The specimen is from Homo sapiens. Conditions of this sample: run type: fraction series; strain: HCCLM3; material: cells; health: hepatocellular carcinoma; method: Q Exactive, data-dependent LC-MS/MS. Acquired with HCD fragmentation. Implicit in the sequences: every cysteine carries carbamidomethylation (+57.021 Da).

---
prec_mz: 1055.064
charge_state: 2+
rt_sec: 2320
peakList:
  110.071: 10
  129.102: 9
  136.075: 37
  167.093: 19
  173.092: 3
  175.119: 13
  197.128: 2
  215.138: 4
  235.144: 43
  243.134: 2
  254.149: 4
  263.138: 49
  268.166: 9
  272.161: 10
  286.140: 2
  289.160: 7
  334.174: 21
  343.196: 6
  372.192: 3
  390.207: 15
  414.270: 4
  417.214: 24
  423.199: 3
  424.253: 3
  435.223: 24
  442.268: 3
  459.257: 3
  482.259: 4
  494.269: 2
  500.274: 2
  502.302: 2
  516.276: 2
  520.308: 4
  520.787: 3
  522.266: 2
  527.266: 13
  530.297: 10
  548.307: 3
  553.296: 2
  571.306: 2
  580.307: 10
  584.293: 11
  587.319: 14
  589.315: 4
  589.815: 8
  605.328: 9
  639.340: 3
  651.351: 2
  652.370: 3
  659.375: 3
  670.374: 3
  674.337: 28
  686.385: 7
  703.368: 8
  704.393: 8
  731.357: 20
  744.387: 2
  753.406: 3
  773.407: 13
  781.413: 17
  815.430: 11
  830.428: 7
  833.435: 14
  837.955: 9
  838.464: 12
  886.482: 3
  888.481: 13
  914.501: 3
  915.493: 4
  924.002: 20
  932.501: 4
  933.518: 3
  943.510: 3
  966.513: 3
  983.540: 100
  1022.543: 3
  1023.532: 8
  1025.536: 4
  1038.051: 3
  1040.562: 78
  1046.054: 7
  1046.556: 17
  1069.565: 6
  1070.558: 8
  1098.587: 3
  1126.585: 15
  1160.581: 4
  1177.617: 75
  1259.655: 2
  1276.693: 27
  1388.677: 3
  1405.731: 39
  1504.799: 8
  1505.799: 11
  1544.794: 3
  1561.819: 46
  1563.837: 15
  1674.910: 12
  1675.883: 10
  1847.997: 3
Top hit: YVATLGVEVHPLVFHTNRG, confident, 99%
Mods: none
Molecular formula: C97H149N27O26
Matched intensity: 69%
Protein match: GTP-binding nuclear protein Ran (RAN, P62826)
Species: Homo sapiens
Neutral mass: 2108.113 Da
Residues whose order the peaks leave open: Y1-V2, H15-G19
Annotation: 110.071 is imm. H; 136.075 is imm. Y; 173.092 is internal AT; 197.128 is internal TL-H2O; 215.138 is internal TL; 235.144 is a2; 254.149 is internal VAT-H2O; 263.138 is b2; 272.161 is internal VAT; 286.140 is internal GVE; 334.174 is b3; 343.196 is internal ATLG; 417.214 is b4-H2O; 435.223 is b4; 520.308 is a5; 520.787 is y9^2; 530.297 is b5-H2O; 548.307 is b5; 580.307 is y10-H2O^2; 584.293 is y5; 587.319 is b6-H2O; 589.315 is y10^2; 605.328 is b6; 686.385 is b7-H2O; 703.368 is y12^2; 704.393 is b7; 731.357 is y6; 744.387 is y13-NH3^2; 781.413 is y14^2; 815.430 is b8-H2O; 830.428 is y7; 833.435 is b8; 837.955 is y15^2; 838.464 is y15^2+i; 888.481 is y16^2; 914.501 is b9-H2O; 915.493 is y17-NH3^2; 924.002 is y17^2; 932.501 is b9; 943.510 is y8; 1022.543 is y9-H2O; 1023.532 is y9-NH3; 1040.562 is y9; 1046.054 is parent-H2O^2; 1046.556 is parent-NH3^2; 1069.565 is b10; 1177.617 is y10; 1259.655 is y11-NH3; 1276.693 is y11; 1405.731 is y12; 1504.799 is y13; 1505.799 is y13+i; 1544.794 is y14-NH3; 1561.819 is y14; 1674.910 is y15